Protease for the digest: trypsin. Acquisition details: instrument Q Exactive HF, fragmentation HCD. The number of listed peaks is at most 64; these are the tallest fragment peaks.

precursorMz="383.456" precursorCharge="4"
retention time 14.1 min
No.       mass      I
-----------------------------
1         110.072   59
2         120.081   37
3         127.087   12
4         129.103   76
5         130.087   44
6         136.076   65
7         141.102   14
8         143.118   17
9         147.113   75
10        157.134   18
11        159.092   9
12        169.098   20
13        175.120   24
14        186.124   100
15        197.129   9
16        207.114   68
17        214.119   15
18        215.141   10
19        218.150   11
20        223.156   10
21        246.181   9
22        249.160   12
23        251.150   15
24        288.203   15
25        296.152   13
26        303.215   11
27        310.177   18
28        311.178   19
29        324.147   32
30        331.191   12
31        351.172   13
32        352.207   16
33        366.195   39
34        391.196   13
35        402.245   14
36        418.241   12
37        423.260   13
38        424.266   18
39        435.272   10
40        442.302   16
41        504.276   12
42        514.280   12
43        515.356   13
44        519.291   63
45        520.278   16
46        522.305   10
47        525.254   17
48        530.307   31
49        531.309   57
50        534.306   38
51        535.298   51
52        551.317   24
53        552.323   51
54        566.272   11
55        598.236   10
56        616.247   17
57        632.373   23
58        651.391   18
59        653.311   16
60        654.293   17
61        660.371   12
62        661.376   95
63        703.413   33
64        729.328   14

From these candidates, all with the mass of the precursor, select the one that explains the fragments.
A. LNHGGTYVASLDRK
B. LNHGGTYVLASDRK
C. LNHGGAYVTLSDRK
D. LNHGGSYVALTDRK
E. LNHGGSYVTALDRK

LNHGGSYVALTDRK, option D.

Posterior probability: 99%
Fragment assignments: 110.07 [immonium H], 129.10 [y1-18], 130.09 [y1-17], 136.08 [immonium Y], 147.11 [y1], 303.22 [y2], 352.21 [y6^2+], 418.24 [y3], 519.29 [y4], 566.27 [b6], 632.37 [y5], 703.41 [y6], 729.33 [b7]